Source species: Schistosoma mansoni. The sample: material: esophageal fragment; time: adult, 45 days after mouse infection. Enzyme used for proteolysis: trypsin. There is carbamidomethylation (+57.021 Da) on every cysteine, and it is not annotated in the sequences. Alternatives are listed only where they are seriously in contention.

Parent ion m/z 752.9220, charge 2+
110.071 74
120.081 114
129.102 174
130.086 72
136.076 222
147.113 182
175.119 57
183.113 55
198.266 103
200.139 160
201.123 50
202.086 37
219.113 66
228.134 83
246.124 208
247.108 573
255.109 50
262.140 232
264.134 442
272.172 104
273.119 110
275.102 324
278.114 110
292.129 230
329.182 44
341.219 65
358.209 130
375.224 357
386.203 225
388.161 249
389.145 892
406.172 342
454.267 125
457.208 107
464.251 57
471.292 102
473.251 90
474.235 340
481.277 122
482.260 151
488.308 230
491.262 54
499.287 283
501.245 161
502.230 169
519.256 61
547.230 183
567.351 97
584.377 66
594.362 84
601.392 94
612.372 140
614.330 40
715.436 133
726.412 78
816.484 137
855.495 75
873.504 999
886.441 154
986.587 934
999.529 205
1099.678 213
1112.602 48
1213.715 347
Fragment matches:
147.11  y1 +K
262.14  y2 +D
375.22  y3 +L
488.31  y4 +I
601.39  y5 +L
715.44  y6 +N
816.48  y7 +T
873.50  y8 +G
986.59  y9 +L
1099.68  y10 +I
1213.72  y11 +N
292.13  b2 +QY
406.17  b3 +N
519.26  b4 +I
129.10  y1-H2O
130.09  y1-NH3
855.50  y8-H2O
275.10  b2-NH3
388.16  b3-H2O
389.15  b3-NH3
501.25  b4-H2O
502.23  b4-NH3
614.33  b5-H2O
886.44  b8-H2O
999.53  b9-H2O
1112.60  b10-H2O
264.13  a2
491.26  a4
200.14  internal-NI-CO
228.13  internal-NI
255.11  internal-GTN-H2O
273.12  internal-GTN
278.11  internal-YN
329.18  internal-TNL
341.22  internal-NIL
386.20  internal-LGTN
136.08  imm(Y)
Hits: {"QYNILGTNLILDK": "99%"}
Modifications: none; Molecular formula: C68H113N17O21; Theoretical neutral mass: 1503.8297 Da; Cleavages seen: 11 of 12; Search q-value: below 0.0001; Source protein: Uncharacterized protein (A0A5K4FCX7); Protein positions: 413-425; Observed mass: 1503.829 Da; Stretches of unproven order: Q1-Y2